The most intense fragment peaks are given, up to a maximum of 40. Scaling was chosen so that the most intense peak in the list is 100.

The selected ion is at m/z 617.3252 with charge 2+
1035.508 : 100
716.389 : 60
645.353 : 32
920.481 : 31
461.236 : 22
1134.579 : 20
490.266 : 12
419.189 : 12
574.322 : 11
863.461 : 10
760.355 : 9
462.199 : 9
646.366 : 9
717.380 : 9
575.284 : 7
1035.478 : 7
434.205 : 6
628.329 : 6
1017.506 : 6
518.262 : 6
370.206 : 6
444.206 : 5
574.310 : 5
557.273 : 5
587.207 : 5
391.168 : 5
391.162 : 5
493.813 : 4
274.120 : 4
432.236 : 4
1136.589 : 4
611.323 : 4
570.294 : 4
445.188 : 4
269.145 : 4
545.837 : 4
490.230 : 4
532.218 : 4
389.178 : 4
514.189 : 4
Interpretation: VVDGFAAINAEK (confidence 99%)
Matched intensity: 74%; Bonds covered: 8 of 11; Protein match: GTP 3',8-cyclase (NEF87_000832, A0ABY6HNS9); Location: 180-191; Taxon: Candidatus Lokiarchaeum; Measured neutral mass: 1232.636 Da; Stretches of unproven order: N9-K12
Peak identities:
1035.508 : 100 y10
716.389 : 60 y7
645.353 : 32 y6
920.481 : 31 y9
461.236 : 22 y4
1134.579 : 20 y11
490.266 : 12 a5
419.189 : 12 internal VDGF
574.322 : 11 y5
863.461 : 10 y8
760.355 : 9 ?
462.199 : 9 ?
646.366 : 9 ?
717.380 : 9 ?
575.284 : 7 ?
1035.478 : 7 ?
434.205 : 6 ?
628.329 : 6 y6-NH3
1017.506 : 6 y10-H2O
518.262 : 6 b5
370.206 : 6 internal AAIN
444.206 : 5 y4-NH3
574.310 : 5 ?
557.273 : 5 ?
587.207 : 5 ?
391.168 : 5 ?
391.162 : 5 internal DGFA
493.813 : 4 ?
274.120 : 4 ?
432.236 : 4 y8++
1136.589 : 4 ?
611.323 : 4 ?
570.294 : 4 ?
445.188 : 4 ?
269.145 : 4 ?
545.837 : 4 ?
490.230 : 4 ?
532.218 : 4 ?
389.178 : 4 ?
514.189 : 4 ?

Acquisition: The biological material was derived from Candidatus Lokiarchaeum ossiferum. Experimental condition: material: formaldehyde-crosslinked cell lysate; treatment: anti-Lokiactin antibody pull-down; extract: immunoprecipitation, on-bead digest. Digestion of the proteins employed trypsin. Measured on timsTOF HT.